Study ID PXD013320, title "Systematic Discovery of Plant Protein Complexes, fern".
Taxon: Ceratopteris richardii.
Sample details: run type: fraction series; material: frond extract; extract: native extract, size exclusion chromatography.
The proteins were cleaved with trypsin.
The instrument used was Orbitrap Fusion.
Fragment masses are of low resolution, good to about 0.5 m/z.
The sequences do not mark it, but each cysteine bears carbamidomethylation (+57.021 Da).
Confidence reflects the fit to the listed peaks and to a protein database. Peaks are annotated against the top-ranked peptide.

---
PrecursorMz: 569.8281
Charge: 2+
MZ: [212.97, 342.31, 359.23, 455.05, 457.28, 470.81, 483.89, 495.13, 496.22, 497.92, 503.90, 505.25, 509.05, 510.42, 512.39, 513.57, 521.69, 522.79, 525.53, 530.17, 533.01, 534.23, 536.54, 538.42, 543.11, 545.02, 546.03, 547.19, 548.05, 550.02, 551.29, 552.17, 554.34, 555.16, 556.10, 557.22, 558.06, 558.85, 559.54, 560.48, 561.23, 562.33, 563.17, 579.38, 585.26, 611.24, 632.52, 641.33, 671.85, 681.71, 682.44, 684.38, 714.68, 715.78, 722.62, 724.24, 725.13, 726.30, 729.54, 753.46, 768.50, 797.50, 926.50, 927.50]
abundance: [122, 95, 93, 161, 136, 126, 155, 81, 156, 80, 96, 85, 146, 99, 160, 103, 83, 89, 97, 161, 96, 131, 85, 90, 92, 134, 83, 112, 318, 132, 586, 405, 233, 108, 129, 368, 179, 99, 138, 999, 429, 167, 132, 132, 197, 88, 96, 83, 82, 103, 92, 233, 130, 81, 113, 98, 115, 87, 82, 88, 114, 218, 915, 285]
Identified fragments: 457.28 y(3), 585.26 y(4), 684.38 y(5), 797.50 y(6), 926.50 y(7), 342.31 b(3), 554.34 b(5), 682.44 b(6), 560.48 precursor-H2O^2, 555.16 b(5) iso1, 927.50 y(7) iso1
Ranked matches:
* IVELVQFYK | 0.99
PTMs: none
Formula: C56H87N11O14
Precursor error: -1.5 ppm
Matched intensity: 32%
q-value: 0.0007
Species: Ceratopteris richardii
Observed mass: 1137.642 Da